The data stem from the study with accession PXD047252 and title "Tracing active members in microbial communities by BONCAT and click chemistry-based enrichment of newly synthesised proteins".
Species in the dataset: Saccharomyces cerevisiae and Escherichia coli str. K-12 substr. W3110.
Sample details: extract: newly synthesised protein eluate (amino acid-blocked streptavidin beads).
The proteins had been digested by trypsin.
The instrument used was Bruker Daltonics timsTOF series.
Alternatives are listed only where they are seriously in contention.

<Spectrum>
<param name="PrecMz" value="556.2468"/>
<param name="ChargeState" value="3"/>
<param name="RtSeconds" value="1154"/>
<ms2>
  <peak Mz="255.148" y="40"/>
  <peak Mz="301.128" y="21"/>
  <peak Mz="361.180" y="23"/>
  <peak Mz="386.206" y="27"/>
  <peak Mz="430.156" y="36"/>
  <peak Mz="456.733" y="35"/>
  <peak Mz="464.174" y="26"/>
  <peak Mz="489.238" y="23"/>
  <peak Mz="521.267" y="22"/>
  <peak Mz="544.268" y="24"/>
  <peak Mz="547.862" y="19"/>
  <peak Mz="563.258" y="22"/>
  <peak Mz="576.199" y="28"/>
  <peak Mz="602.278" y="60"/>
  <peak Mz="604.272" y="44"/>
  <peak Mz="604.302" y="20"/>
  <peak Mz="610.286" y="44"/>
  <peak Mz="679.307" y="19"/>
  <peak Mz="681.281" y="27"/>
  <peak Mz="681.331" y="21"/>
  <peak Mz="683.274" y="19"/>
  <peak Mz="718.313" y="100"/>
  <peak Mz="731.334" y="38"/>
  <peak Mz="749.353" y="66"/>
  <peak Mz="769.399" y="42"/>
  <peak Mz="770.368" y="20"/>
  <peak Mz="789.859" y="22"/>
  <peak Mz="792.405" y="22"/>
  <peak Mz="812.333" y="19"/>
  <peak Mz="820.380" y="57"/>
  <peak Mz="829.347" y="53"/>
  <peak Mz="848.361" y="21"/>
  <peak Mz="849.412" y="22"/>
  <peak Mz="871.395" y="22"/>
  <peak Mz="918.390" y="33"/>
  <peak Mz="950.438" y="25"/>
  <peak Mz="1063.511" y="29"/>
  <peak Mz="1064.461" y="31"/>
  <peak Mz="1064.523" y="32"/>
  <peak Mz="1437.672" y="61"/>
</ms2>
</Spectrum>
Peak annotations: 255.148 y2; 489.238 y4; 604.272 y5; 718.313 y6; 918.390 y8; 386.206 b4; 602.278 b6; 749.353 b7; 820.380 b8; 829.347 y7-18; 731.334 b7-18; 430.156 internal AEND; 464.174 internal NDAY
Sequence: AEGKSEFAENDAYVH 0.99
Molecular formula: C72H103N19O27
Monoisotopic mass: 1665.7271 Da
Error: -5.1 ppm
Protein match: Dihydrolipoyllysine-residue acetyltransferase component of pyruvate dehydrogenase complex (aceF, P06959)
Position in protein: 314-328
Organism: Escherichia coli
Precursor neutral mass: 1665.719 Da
Peptide ends: one end was not made by the enzyme
Order not fixed by the main ion series: A1-K4, S5-E6, A12-Y13, V14-H15